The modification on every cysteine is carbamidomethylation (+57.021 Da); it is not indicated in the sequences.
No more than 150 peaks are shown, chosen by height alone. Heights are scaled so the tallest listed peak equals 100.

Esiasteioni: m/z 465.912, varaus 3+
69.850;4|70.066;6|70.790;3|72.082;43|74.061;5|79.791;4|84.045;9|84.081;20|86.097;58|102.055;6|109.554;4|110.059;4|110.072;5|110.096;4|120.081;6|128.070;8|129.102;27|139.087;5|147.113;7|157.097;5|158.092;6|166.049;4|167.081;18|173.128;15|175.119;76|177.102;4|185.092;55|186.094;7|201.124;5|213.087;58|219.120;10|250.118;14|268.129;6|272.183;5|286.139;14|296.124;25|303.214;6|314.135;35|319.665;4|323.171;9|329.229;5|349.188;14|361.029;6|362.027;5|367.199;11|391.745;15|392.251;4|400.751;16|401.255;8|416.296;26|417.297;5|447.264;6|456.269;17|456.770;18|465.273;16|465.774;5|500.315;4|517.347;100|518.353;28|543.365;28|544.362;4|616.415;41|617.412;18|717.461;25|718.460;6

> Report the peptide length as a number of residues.
The peptide is 11 residues long.

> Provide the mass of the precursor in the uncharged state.
A neutral mass of 1394.714 Da follows from (m/z − 1.00728) × 3.

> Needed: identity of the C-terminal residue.
R (arginine).

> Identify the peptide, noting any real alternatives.
[Acetyl]-EIKEGT[Phospho]VTLKR
Certainty: 99%
Alternatives: nothing close

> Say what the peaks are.
72.082: immonium V, 74.061: immonium T, 84.045: immonium E-H2O, 84.081: immonium K-NH3, 86.097: immonium L/I, 102.055: immonium E, 158.092: y_1-NH3, 175.119: y_1, 303.214: y_2, 416.296: y_3, 417.297: y_3 iso1, 500.315: y_4-NH3, 517.347: y_4, 518.353: y_4 iso1, 616.415: y_5, 617.412: y_5 iso1